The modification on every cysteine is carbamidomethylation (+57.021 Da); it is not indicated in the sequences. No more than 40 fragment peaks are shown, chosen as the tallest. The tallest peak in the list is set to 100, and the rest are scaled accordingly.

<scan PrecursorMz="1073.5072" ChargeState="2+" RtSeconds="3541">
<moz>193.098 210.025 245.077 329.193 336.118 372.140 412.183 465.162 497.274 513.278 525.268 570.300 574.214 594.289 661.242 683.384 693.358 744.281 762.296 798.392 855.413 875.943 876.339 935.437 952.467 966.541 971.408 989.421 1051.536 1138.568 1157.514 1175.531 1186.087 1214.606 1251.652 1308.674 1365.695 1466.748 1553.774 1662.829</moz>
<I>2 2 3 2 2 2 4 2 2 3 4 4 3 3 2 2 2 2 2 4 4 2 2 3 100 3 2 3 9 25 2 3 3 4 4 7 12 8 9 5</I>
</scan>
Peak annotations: a2 at 193.098; int DE at 245.077; y3 at 329.193; b3 at 336.118; b4 at 465.162; y5 at 513.278; y6 at 570.300; y8 at 798.392; y9 at 855.413; y10-17 at 935.437; y10 at 952.467; y11 at 1051.536; y12 at 1138.568; y13 at 1251.652; y14 at 1308.674; y15 at 1365.695; y16 at 1466.748; y17 at 1553.774
Putative IDs:
* GYDEKSTGGISVPGPMGPSGPR: probable, 90%
Precursor mass error: -7.6 ppm; Bonds covered: 15 of 21; Protein match: Collagen alpha-1(I) chain (COL1A1, P02452); Location: 166-187; Species: Homo sapiens

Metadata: The material is from Homo sapiens. The sample: material: lung tissue; clinical group: lung adenocarcinoma tumor; method: nanoLC-MS/MS, Q Exactive Plus, data-dependent, label-free. Fragmentation was done with HCD.